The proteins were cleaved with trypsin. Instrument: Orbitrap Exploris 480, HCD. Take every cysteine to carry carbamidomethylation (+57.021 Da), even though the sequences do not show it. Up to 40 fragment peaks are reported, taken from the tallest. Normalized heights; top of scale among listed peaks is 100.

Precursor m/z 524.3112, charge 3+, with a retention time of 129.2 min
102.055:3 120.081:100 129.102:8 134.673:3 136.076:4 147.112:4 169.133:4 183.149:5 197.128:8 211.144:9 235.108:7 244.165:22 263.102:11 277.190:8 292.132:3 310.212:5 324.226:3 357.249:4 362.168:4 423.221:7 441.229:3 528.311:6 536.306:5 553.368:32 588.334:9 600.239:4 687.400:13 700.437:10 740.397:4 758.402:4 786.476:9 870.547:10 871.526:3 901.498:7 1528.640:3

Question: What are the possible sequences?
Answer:
#1 ETPLIFGLFPVLPK - near certain

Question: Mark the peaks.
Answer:
- a1, 102.055
- imm F, 120.081
- y1-H2O, 129.102
- y1, 147.112
- int(PV-CO), 169.133
- int(PL-CO), 183.149
- int(PV), 197.128
- int(PL), 211.144
- y2, 244.165
- y5(2+), 277.190
- int(PVL), 310.212
- int(PLI), 324.226
- y3, 357.249
- b4-H2O, 423.221
- b4, 441.229
- b5-H2O, 536.306
- y5, 553.368
- y6, 700.437
- b7-H2O, 740.397
- b7, 758.402
- y8, 870.547